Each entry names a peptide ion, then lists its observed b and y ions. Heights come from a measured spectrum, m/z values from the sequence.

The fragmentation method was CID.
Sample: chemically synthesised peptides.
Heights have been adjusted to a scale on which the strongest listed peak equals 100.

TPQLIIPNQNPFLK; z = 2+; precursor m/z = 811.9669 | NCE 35
• 260.1969   1% y2
• 327.1663   1% b3
• 407.2653   1% y3
• 440.2504   11% b4
• 479.2613   1% y8++
• 504.3181   4% y4
• 553.3344   25% b5
• 592.3453   1% y10++
• 618.3610   2% y5
• 666.4185   36% b6
• 712.9166   3% y12++
• 746.4196   1% y6
• 761.4431   3% y13++
• 763.4713   1% b7
• 860.4625   2% y7
• 877.5142   1% b8
• 957.5153   100% y8
• 1005.5728   2% b9
• 1070.5994   49% y9
• 1119.6157   3% b10
• 1183.6833   18% y10
• 1216.6685   1% b11
• 1296.7675   5% y11
• 1363.7368   1% b12
• 1424.8260   2% y12
• 1476.8209   2% b13

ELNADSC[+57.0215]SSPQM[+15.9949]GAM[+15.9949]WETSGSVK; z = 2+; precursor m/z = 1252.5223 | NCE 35
• 390.2347   1% y4
• 428.2140   1% b4
• 477.2667   5% y5
• 543.2409   2% b5
• 578.3144   8% y6
• 630.2729   1% b6
• 658.2865   1% y12++
• 707.3570   7% y7
• 722.3158   1% y13++
• 790.3036   3% b7
• 814.3582   2% y15++
• 877.3356   3% b8
• 893.4363   11% y8
• 964.3677   10% b9
• 981.4055   4% y18++
• 1038.9189   1% y19++
• 1040.4717   15% y9
• 1061.4204   1% b10
• 1074.4375   4% y20++
• 1111.5088   4% y10
• 1131.4590   9% y21++
• 1168.5303   20% y11
• 1188.0011   2% y22++
• 1189.4790   4% b11
• 1315.5657   12% y12
• 1336.5144   4% b12
• 1393.5359   1% b13
• 1443.6243   3% y13
• 1464.5730   3% b14
• 1540.6770   100% y14
• 1611.6084   2% b15
• 1627.7091   23% y15
• 1714.7411   13% y16
• 1797.6877   2% b16
• 1874.7717   6% y17
• 1926.7302   5% b17
• 1961.8038   6% y18

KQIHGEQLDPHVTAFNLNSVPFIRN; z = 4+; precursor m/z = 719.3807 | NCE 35
• 231.7941   1% b6+++
• 254.1555   1% b4++
• 289.1619   1% y2
• 312.1750   1% b8+++
• 323.6872   11% y5++
• 347.1876   1% b6++
• 370.2449   1% b3
• 373.2214   1% y6++
• 382.8683   1% b10+++
• 402.2459   1% y3
• 411.2169   1% b7++
• 416.7374   1% y7++
• 428.5546   1% b11+++
• 461.5774   1% b12+++
• 467.7589   1% b8++
• 473.7589   1% y8++
• 507.3038   1% b4
• 525.2723   4% b9++
• 530.3009   1% y9++
• 549.3143   2% y4
• 567.9617   1% b15+++
• 573.7988   1% b10++
• 576.9775   1% y15+++
• 587.3224   1% y10++
• 605.9761   7% b16+++
• 642.3282   1% b11++
• 643.6708   8% b17+++
• 646.3671   100% y5
• 647.6708   36% y17+++
• 681.6851   16% b18+++
• 685.3654   1% y18+++
• 691.8624   2% b12++
• 693.3679   1% b6
• 696.3751   1% y12++
• 710.6957   28% b19+++
• 742.3862   1% b13++
• 743.7186   28% b20+++
• 745.4355   5% y6
• 771.0659   1% y20+++
• 777.9048   1% b14++
• 796.4332   1% y14++
• 821.4265   1% b7
• 832.4676   4% y7
• 851.4390   4% b15++
• 862.7870   9% b23+++
• 864.9626   1% y15++
• 873.4540   1% y23+++
• 908.4604   15% b16++
• 913.4890   1% y16++
• 916.1402   3% y24+++
• 934.5105   1% b8
• 946.5105   3% y8
• 965.0025   15% b17++
• 1022.0240   4% b18++
• 1027.5446   1% y18++
• 1049.5375   9% b9
• 1059.5946   1% y9
• 1065.5399   5% b19++
• 1115.0742   17% b20++
• 1146.5902   1% b10
• 1156.0951   1% y20++
• 1163.6006   1% b21++
• 1173.6375   1% y10
• 1237.1348   1% b22++
• 1283.6492   1% b11
• 1309.6774   1% y23++
• 1320.7059   1% y11
• 1371.7274   1% b24++
• 1483.7653   1% b13

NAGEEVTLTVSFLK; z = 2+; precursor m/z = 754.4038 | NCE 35
• 243.1088   4% b3
• 260.1969   5% y2
• 372.1514   15% b4
• 404.2524   2% y7++
• 407.2653   22% y3
• 494.2973   56% y4
• 501.1940   17% b5
• 504.3104   3% y9++
• 593.3657   29% y5
• 600.2624   39% b6
• 633.3530   7% y11++
• 661.8638   7% y12++
• 694.4134   56% y6
• 697.3823   36% y13++
• 701.3101   26% b7
• 807.4974   42% y7
• 814.3941   11% b8
• 908.5452   100% y8
• 915.4418   8% b9
• 1007.6136   50% y9
• 1014.5102   9% b10
• 1101.5422   18% b11
• 1136.6561   57% y10
• 1248.6107   17% b12
• 1265.6987   23% y11
• 1322.7202   39% y12
• 1361.6947   19% b13

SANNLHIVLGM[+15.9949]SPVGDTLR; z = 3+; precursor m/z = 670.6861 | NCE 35
• 273.1194   1% b3
• 281.1532   1% y5++
• 288.2030   2% y2
• 319.1562   1% b6++
• 379.2138   35% y7++
• 387.1623   3% b4
• 389.2507   11% y3
• 422.7298   23% y8++
• 425.2325   4% b8++
• 481.7745   9% b9++
• 496.2475   14% y9++
• 500.2463   4% b5
• 504.2776   7% y4
• 510.2853   8% b10++
• 524.7582   35% y10++
• 561.2991   57% y5
• 581.3002   44% y11++
• 583.8030   38% b11++
• 627.3190   81% b12++
• 630.8345   6% y12++
• 637.3052   5% b6
• 660.3675   16% y6
• 675.8453   1% b13++
• 687.3765   2% y13++
• 725.3796   24% b14++
• 750.3893   7% b7
• 753.8903   5% b15++
• 755.9059   5% y14++
• 757.4203   100% y7
• 811.4037   5% b16++
• 812.4480   5% y15++
• 844.4523   41% y8
• 849.4577   38% b8
• 861.9276   4% b17++
• 869.4694   1% y16++
• 918.4697   13% b18++
• 926.4909   17% y17++
• 962.5418   58% b9
• 991.4877   4% y9
• 1019.5632   14% b10
• 1048.5092   13% y10
• 1161.5933   2% y11
• 1166.5986   10% b11
• 1253.6307   17% b12

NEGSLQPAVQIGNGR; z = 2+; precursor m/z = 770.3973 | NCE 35
• 232.1404   1% y2
• 244.0928   2% b2
• 301.1143   2% b3
• 346.1833   1% y3
• 372.2116   1% y7++
• 388.1463   4% b4
• 403.2048   10% y4
• 456.2565   2% y9++
• 501.2303   5% b5
• 516.2889   8% y5
• 520.2858   1% y10++
• 620.3439   1% y12++
• 629.2889   26% b6
• 644.3475   23% y6
• 648.8546   5% y13++
• 726.3417   1% b7
• 743.4158   4% y7
• 797.3788   1% b8
• 814.4530   3% y8
• 896.4472   9% b9
• 911.5057   100% y9
• 1024.5059   4% b10
• 1039.5643   18% y10
• 1137.5898   7% b11
• 1152.6484   5% y11
• 1194.6113   1% b12
• 1239.6804   1% y12
• 1296.7019   2% y13
• 1308.6543   1% b13
• 1365.6757   1% b14

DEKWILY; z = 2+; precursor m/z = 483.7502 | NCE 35
• 182.0812   55% y1
• 245.0768   9% b2
• 280.1292   1% b4++
• 295.1652   26% y2
• 361.7154   1% y5++
• 373.1718   2% b3
• 393.2133   9% b6++
• 408.2493   2% y3
• 426.2367   1% y6++
• 559.2511   4% b4
• 594.3286   5% y4
• 672.3351   48% b5
• 722.4236   28% y5
• 785.4192   100% b6
• 851.4662   1% y6

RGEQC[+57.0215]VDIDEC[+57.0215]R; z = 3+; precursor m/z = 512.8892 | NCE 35
• 175.1190   2% y1
• 214.1299   1% b2
• 232.5997   1% y3++
• 236.1192   1% b4++
• 290.1132   4% y4++
• 316.1345   15% b5++
• 335.1496   7% y2
• 343.1725   4% b3
• 346.6552   21% y5++
• 365.6687   61% b6++
• 404.1687   15% y6++
• 423.1822   40% b7++
• 453.7029   5% y7++
• 464.1922   20% y3
• 471.2310   9% b4
• 479.7242   100% b8++
• 533.7183   2% y8++
• 537.2377   19% b9++
• 579.2191   76% y4
• 601.7590   7% b10++
• 631.2617   21% b5
• 662.2688   1% y10++
• 681.7743   6% b11++
• 690.7795   1% y11++
• 692.3032   20% y5
• 730.3301   16% b6
• 807.3301   66% y6
• 845.3571   26% b7
• 906.3986   4% y7
• 958.4411   2% b8
• 1073.4680   1% b9

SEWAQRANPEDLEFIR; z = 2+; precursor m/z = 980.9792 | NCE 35
• 288.2030   1% y2
• 403.1612   2% b3
• 435.2714   15% y3
• 472.2227   1% b8++
• 474.1983   2% b4
• 564.3140   3% y4
• 585.2703   5% b10++
• 602.2569   1% b5
• 602.3038   1% y10++
• 677.3981   92% y5
• 680.3544   2% y11++
• 699.3259   2% b12++
• 758.3580   5% b6
• 763.8472   4% b13++
• 779.9023   2% y13++
• 792.4250   14% y6
• 829.3951   4% b7
• 837.3813   1% b14++
• 872.9419   80% y14++
• 893.9234   1% b15++
• 921.4677   2% y7
• 937.4632   3% y15++
• 943.4380   16% b8
• 1018.5204   16% y8
• 1040.4908   1% b9
• 1132.5634   8% y9
• 1169.5334   14% b10
• 1203.6005   11% y10
• 1284.5603   100% b11
• 1359.7015   1% y11
• 1397.6444   2% b12
• 1487.7601   1% y12
• 1526.6870   11% b13
• 1558.7972   1% y13
• 1673.7554   3% b14
• 1744.8766   1% y14
• 1786.8395   5% b15

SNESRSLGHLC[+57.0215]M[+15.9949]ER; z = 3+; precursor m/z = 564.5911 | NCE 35
• 175.1190   10% y1
• 202.0822   7% b2
• 226.1021   3% y3++
• 304.1616   6% y2
• 306.1174   2% y4++
• 331.1248   10% b3
• 331.1486   10% b6++
• 362.6595   12% y5++
• 416.2014   3% b8++
• 418.1569   5% b4
• 431.1889   33% y6++
• 451.1969   16% y3
• 459.6996   22% y7++
• 484.7309   98% b9++
• 516.2417   6% y8++
• 541.2729   88% b10++
• 559.7577   23% y9++
• 574.2579   4% b5
• 611.2276   92% y4
• 621.2882   20% b11++
• 637.8082   8% y10++
• 661.2900   16% b6
• 681.3243   45% y11++
• 694.8059   9% b12++
• 724.3116   100% y5
• 745.8456   43% y12++
• 759.3272   55% b13++
• 774.3741   28% b7
• 802.8670   9% y13++
• 831.3955   51% b8
• 861.3705   4% y6
• 918.3920   10% y7
• 968.4544   20% b9
• 1031.4761   1% y8
• 1081.5385   3% b10
• 1241.5691   1% b11
• 1274.6093   1% y10

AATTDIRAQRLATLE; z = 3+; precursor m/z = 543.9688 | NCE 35
• 148.0604   1% y1
• 244.1292   2% b3
• 261.1445   3% y2
• 345.1768   1% b4
• 362.1922   2% y3
• 365.1981   1% b7++
• 400.7167   1% b8++
• 433.2293   1% y4
• 451.2587   1% y8++
• 460.2038   4% b5
• 464.7460   1% b9++
• 529.3093   3% y9++
• 546.3134   1% y5
• 573.2878   1% b6
• 585.8513   50% y10++
• 599.3386   2% b11++
• 634.8571   5% b12++
• 643.3647   17% y11++
• 685.3810   7% b13++
• 693.8886   20% y12++
• 702.4145   1% y6
• 729.3890   1% b7
• 741.9230   19% b14++
• 744.4125   100% y13++
• 779.9310   4% y14++
• 800.4261   1% b8
• 830.4730   1% y7
• 901.5101   1% y8

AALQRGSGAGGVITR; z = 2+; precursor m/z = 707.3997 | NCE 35
• 256.1656   3% b3
• 276.1666   4% y2
• 337.2032   1% y7++
• 371.2037   1% b8++
• 384.2242   3% b4
• 389.2507   6% y3
• 409.2299   1% y9++
• 435.2330   1% b10++
• 463.7438   3% b11++
• 488.3191   2% y4
• 513.2780   3% b12++
• 515.7913   5% y11++
• 540.3253   19% b5
• 545.3406   7% y5
• 579.8206   8% y12++
• 597.3467   4% b6
• 602.3621   20% y6
• 620.3439   3% b14++
• 636.3625   7% y13++
• 671.8811   3% y14++
• 673.3992   10% y7
• 684.3787   6% b7
• 730.4206   22% y8
• 741.4002   4% b8
• 812.4373   8% b9
• 817.4526   19% y9
• 869.4588   5% b10
• 874.4741   100% y10
• 926.4802   18% b11
• 1025.5487   39% b12
• 1030.5752   1% y11
• 1138.6327   22% b13
• 1158.6338   1% y12
• 1239.6804   17% b14
• 1271.7179   1% y13

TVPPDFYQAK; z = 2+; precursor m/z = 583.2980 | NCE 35
• 201.1234   1% b2
• 218.1499   1% y2
• 298.1761   1% b3
• 328.6738   1% y5++
• 346.2085   1% y3
• 386.1872   1% y6++
• 395.2289   1% b4
• 434.7136   1% y7++
• 483.2400   100% y8++
• 509.2718   1% y4
• 510.2558   1% b5
• 532.7742   1% y9++
• 656.3402   1% y5
• 657.3243   1% b6
• 771.3672   1% y6
• 820.3876   1% b7
• 868.4199   1% y7
• 948.4462   1% b8
• 965.4727   6% y8
• 1019.4833   1% b9